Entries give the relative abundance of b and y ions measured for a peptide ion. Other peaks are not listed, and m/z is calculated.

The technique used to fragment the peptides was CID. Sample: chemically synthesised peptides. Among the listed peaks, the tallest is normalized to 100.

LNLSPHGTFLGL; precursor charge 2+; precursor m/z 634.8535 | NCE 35
BEGIN PEAKS
    189.123=10 y2
    228.134=32 b2
    302.207=13 y3
    341.218=22 b3
    360.195=1 b7^2
    421.232=1 y8^2
    428.250=21 b4
    449.276=12 y4
    464.748=1 y9^2
    484.253=16 b9^2
    521.290=37 y10^2
    525.303=4 b5
    540.795=56 b10^2
    550.324=2 y5
    569.306=58 b11^2
    578.311=18 y11^2
    607.345=11 y6
    662.362=16 b6
    719.383=4 b7
    744.404=14 y7
    820.431=16 b8
    841.457=100 y8
    928.489=99 y9
    967.500=51 b9
    1041.573=65 y10
    1080.584=87 b10
    1137.605=12 b11
    1155.616=5 y11
END PEAKS

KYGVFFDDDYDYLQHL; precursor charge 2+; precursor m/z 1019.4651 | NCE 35
BEGIN PEAKS
    292.166=1 b2
    349.187=1 b3
    397.219=5 y3
    448.255=8 b4
    510.303=9 y4
    544.240=1 b9^2
    591.259=1 y9^2
    595.324=8 b5
    648.773=1 y10^2
    673.367=34 y5
    683.285=1 b11^2
    722.307=1 y11^2
    742.392=16 b6
    764.817=1 b12^2
    788.394=11 y6
    795.841=3 y12^2
    821.359=3 b13^2
    845.375=1 y13^2
    857.419=29 b7
    885.388=3 b14^2
    951.457=32 y7
    953.918=100 b15^2
    955.418=30 y15^2
    972.446=27 b8
    1066.484=23 y8
    1087.473=30 b9
    1181.511=28 y9
    1250.536=7 b10
    1296.538=26 y10
    1365.563=43 b11
    1443.606=26 y11
    1528.627=12 b12
    1590.675=29 y12
    1641.711=23 b13
    1689.743=2 y13
    1746.765=12 y14
    1769.769=52 b14
    1909.828=3 y15
END PEAKS

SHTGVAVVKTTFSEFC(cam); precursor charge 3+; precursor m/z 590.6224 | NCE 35
BEGIN PEAKS
    179.048=9 y1
    225.098=1 b2
    277.140=1 b6^2
    326.117=19 y2
    326.146=19 b3
    376.208=1 b8^2
    383.167=1 b4
    440.256=3 b9^2
    455.159=2 y3
    482.236=2 b5
    490.780=3 b10^2
    510.229=1 y8^2
    541.304=7 b11^2
    542.192=15 y4
    553.273=2 b6
    559.763=2 y9^2
    609.297=1 y10^2
    614.838=13 b12^2
    652.341=3 b7
    658.354=4 b13^2
    689.260=5 y5
    694.350=1 y12^2
    722.861=50 y13^2
    722.875=50 b14^2
    751.410=7 b8
    790.308=1 y6
    796.409=100 b15^2
    879.505=1 b9
    891.355=3 y7
    980.552=1 b10
    1019.450=1 y8
    1081.600=1 b11
    1118.519=1 y9
    1217.587=1 y10
    1228.668=1 b12
END PEAKS

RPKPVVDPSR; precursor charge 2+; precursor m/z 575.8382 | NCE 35
BEGIN PEAKS
    175.119=4 y1
    254.161=1 b2
    262.151=1 y2
    339.227=1 b6^2
    359.204=88 y3
    382.256=1 b3
    385.214=1 y7^2
    396.740=1 b7^2
    445.266=1 b8^2
    449.261=1 y8^2
    474.231=2 y4
    497.788=4 y9^2
    672.367=1 y6
    769.420=2 y7
    792.473=100 b7
    889.525=1 b8
    897.515=1 y8
    976.557=3 b9
    994.568=3 y9
END PEAKS